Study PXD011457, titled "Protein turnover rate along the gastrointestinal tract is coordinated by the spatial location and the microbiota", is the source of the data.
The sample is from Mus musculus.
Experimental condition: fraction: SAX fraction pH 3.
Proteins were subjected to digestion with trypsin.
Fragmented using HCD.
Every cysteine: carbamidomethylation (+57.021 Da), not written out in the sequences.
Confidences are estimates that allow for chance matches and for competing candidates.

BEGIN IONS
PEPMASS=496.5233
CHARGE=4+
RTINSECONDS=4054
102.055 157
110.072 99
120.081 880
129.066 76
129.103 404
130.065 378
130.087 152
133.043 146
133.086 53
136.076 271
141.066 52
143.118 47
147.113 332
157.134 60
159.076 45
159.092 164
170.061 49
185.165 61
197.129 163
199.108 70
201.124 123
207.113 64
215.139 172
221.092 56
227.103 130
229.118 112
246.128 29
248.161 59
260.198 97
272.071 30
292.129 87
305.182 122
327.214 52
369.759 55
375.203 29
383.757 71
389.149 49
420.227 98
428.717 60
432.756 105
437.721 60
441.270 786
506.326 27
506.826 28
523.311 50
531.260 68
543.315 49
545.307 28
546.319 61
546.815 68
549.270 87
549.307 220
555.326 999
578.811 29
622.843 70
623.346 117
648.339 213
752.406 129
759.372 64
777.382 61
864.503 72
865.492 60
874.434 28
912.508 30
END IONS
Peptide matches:
* RVRQLLDLDPEVECLK (99%)
Chemical formula: C85H147N25O27S | Explained intensity: 55% | Bonds covered: 10 of 15 | Protein's organism: Mus musculus | Precursor neutral mass: 1982.064 Da | Residues the ladder does not order: R1-L5, L8-D9
Marked peaks: 555.326 b9²⁺, 441.270 b7²⁺, 129.103 y1-H2O, 147.113 y1, 648.339 y5, 102.055 imm. E, 130.087 y1-NH3, 133.043 imm. C(cam), 227.103 PE internal, 201.124 LD-CO internal, 229.118 LD internal, 432.756 b7-NH3²⁺, 420.227 y3, 260.198 y2, 549.270 y4, 864.503 b7-NH3, 383.757 b6²⁺, 199.108 PE-CO internal, 546.815 b9-NH3²⁺, 531.260 y4-H2O, 759.372 y6-H2O, 546.319 b9-H2O²⁺, 777.382 y6, 437.721 y7²⁺, 428.717 y7-H2O²⁺, 327.214 b5²⁺, 523.311 b4-NH3, 389.149 VEC internal, 874.434 y7